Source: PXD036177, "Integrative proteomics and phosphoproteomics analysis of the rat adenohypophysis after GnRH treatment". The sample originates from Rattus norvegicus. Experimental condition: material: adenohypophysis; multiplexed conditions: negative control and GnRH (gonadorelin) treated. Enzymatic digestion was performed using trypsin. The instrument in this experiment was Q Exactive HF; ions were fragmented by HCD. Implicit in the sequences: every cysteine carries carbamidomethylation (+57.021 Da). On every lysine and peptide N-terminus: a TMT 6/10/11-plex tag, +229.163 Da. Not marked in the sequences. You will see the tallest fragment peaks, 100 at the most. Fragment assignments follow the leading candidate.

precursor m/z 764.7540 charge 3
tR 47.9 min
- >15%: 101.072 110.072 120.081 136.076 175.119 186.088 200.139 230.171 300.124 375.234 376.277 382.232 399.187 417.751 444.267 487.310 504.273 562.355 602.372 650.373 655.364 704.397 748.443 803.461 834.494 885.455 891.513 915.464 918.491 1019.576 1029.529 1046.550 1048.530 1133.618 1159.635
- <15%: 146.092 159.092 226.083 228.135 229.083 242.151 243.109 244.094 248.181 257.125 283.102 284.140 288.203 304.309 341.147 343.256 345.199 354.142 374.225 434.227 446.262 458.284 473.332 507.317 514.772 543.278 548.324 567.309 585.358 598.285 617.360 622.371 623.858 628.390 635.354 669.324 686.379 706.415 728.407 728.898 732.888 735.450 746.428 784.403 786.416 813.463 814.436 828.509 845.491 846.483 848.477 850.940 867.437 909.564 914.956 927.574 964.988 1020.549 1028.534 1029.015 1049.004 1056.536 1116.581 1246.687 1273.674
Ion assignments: y1+ +R (175.119) | y2+ +L (288.203) | y3+ +S (375.234) | y4+ +E (504.273) | y5+ +L (617.360) | y6+ +S (704.397) | y7+ +V (803.461) | y8+ +D (918.491) | y9+ +Q (1046.550) | y10+ +I (1159.635) | y11+ +N (1273.674) | b2+ +GS (374.225) | b3+ +I (487.310) | b4+ +Y (650.373) | b6+ +LA (834.494) | b7+ +G (891.513) | b8+ +Q (1019.576) | b9+ +N (1133.618) | b10+ +I (1246.687) | y6-H2O+ (686.379) | y9-H2O+ (1028.534) | y9-NH3+ (1029.529) | y9-H2O++ (514.772) | b9-NH3+ (1116.581) | int. GQ (186.088) | int. NI-CO (200.139) | int. NI (228.135) | int. IQ (242.151) | int. QN (243.109) | int. QD (244.094) | int. AGQ (257.125) | Q immonium (101.072) | Y immonium (136.076) | tag ion (230.171)
Best match: GSIYLAGQNIQDVSLESLR
Assignment confidence: 99%
Calculated monoisotopic mass: 2291.2324 Da
Explained intensity: 52%
Bonds covered: 16 of 18
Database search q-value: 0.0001
Protein match: Iron-sulfur clusters transporter ABCB7, mitochondrial (Abcb7, Q704E8)
Location: 527-545
Order taken from the database: G1-S2, L5-A6